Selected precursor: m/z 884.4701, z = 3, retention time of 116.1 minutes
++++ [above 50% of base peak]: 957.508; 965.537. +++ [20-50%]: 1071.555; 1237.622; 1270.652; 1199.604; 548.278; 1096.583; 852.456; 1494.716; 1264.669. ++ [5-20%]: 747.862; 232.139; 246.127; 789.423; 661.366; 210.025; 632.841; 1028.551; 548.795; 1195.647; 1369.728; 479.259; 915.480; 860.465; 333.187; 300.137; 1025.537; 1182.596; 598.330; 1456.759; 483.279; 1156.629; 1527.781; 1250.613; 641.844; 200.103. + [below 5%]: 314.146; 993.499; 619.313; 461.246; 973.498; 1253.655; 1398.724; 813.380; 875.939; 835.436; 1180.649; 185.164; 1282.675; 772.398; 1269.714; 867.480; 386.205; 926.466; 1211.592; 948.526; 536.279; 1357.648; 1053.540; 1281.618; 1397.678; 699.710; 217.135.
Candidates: {"LPTLGNQGALMVSVAQNPAQLSQTGR": "99%"}
Modifications: none | Elemental formula: C112H191N35O37S | Bond coverage: 17 of 25 | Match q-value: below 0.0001 | Source protein: Probable soluble lytic transglycosylase (PA3020, Q9HZI6) | Protein positions: 204-229 | Taxon: Pseudomonas aeruginosa
Fragment ions: int. AQ (200.103), y2 (232.139), int. AQN (314.146), y3 (333.187), y7-H2O++ (386.205), y4 (461.246), y9++ (479.259), y10++ (536.279), y5 (548.278), y6 (661.366), y7-NH3 (772.398), y7 (789.423), b9-NH3 (835.436), b9 (852.456), y8 (860.465), b10-NH3 (948.526), y9 (957.508), b10 (965.537), y20++ (1028.551), y10-H2O (1053.540), y10 (1071.555), b11 (1096.583), y11-NH3 (1182.596), b12 (1195.647), y11 (1199.604), b13-H2O (1264.669), y12 (1270.652), b13 (1282.675), y13 (1369.728), y14 (1456.759)

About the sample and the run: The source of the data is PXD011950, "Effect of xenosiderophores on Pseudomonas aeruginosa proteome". The biological source of the sample is Pseudomonas aeruginosa PAO1. The sample: strain: PAO1; material: cell lysate; medium: iron-starvation medium. Peptides were generated by digestion with trypsin. Measured on Q Exactive.